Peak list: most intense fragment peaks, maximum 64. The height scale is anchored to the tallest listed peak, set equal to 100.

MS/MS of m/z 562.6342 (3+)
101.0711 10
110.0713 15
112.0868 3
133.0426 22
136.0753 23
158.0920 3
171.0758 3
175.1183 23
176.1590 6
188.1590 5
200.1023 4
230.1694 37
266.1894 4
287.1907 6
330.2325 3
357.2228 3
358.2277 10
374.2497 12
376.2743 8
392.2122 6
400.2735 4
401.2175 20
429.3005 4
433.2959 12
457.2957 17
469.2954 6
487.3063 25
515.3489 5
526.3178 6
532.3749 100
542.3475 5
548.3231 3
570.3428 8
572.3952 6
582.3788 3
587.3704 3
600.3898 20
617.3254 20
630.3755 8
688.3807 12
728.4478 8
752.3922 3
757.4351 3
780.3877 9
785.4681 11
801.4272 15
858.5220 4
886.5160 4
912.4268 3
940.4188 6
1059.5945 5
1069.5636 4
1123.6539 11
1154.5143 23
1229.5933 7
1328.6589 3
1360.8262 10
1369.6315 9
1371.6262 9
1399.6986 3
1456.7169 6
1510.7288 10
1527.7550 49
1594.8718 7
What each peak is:
| m/z | ion |
|---|---|
| 175.1183 | y1 +R |
| 532.3749 | y2 +K[TMT6plex] |
| 1069.5636 | y6 |
| 1229.5933 | y7 +C[Carbamidomethyl] |
| 1328.6589 | y8 +V |
| 1399.6986 | y9 +A |
| 287.1907 | b1 +[TMT6plex]-G |
| 358.2277 | b2 +A |
| 457.2957 | b3 +V |
| 617.3254 | b4 +C[Carbamidomethyl] |
| 780.3877 | b5 +Y |
| 940.4188 | b6 +C[Carbamidomethyl] |
| 1154.5143 | b8 +VD |
| 158.0920 | y1-NH3 |
| 515.3489 | y2-NH3 |
| 630.3755 | y3-NH3 |
| 330.2325 | a2 |
| 429.3005 | a3 |
| 752.3922 | a5 |
| 912.4268 | a6 |
| 112.0868 | imm. R-NH3 |
| 133.0426 | imm. C(cam) |
| 136.0753 | imm. Y |
| 230.1694 | cleaved tag |
Best hit: [TMT6plex]-GAVC[Carbamidomethyl]YC[Carbamidomethyl]VDK[TMT6plex]R
Estimated confidence: 0.99
Modifications: a TMT 6/10/11-plex tag on the N-terminus, carbamidomethylation on C4, carbamidomethylation on C6 and a TMT 6/10/11-plex tag on K9
Chemical formula: C66[13C]8H122N18[15N]2O20S2
Calculated mass: 1684.8795 Da
Matched intensity: 48%
Protein's organism: Nematostella vectensis
Residues whose order the peaks leave open: V7-D8

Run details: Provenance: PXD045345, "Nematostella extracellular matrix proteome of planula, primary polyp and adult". Sample origin: Nematostella vectensis. Experimental condition: material: decellularized mesoglea (extracellular matrix). The peptides come from proteins digested with trypsin. Acquisition was done on Q Exactive.